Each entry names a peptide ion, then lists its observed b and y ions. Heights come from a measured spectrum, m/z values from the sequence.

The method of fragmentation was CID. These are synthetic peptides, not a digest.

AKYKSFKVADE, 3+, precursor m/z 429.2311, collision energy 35
(148.060, 170) = y1
(200.139, 90) = b2
(246.152, 40) = b4++
(263.087, 80) = y2
(281.148, 20) = y5++
(289.668, 30) = b5++
(334.124, 30) = y3
(354.682, 50) = y6++
(363.203, 80) = b3
(398.198, 90) = y7++
(433.193, 10) = y4
(462.245, 60) = y8++
(476.784, 110) = b8++
(491.298, 270) = b4
(512.303, 280) = b9++
(543.777, 999) = y9++
(561.288, 300) = y5
(569.816, 619) = b10++
(578.330, 160) = b5
(607.824, 100) = y10++
(708.356, 60) = y6
(725.398, 30) = b6
(795.388, 110) = y7

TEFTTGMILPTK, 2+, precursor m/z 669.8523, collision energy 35
(231.098, 290) = b2
(248.160, 40) = y2
(345.213, 949) = y3
(378.166, 130) = b3
(458.297, 979) = y4
(479.214, 100) = b4
(554.807, 250) = y10++
(571.381, 210) = y5
(580.261, 130) = b5
(619.328, 60) = y11++
(637.283, 70) = b6
(702.422, 170) = y6
(759.443, 569) = y7
(768.323, 90) = b7
(860.491, 390) = y8
(881.407, 569) = b8
(961.539, 480) = y9
(994.491, 779) = b9
(1091.544, 40) = b10
(1108.607, 999) = y10
(1192.592, 50) = b11

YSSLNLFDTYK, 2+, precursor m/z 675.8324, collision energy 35
(251.103, 175) = b2
(310.176, 103) = y2
(338.135, 41) = b3
(393.705, 21) = y6++
(411.224, 371) = y3
(451.219, 62) = b4
(526.251, 443) = y4
(550.785, 93) = y9++
(565.262, 82) = b5
(594.301, 51) = y10++
(786.403, 546) = y6
(825.414, 72) = b7
(900.446, 999) = y7
(940.441, 113) = b8
(1013.530, 227) = y8
(1041.489, 31) = b9
(1100.562, 906) = y9
(1187.594, 185) = y10
(1204.552, 31) = b10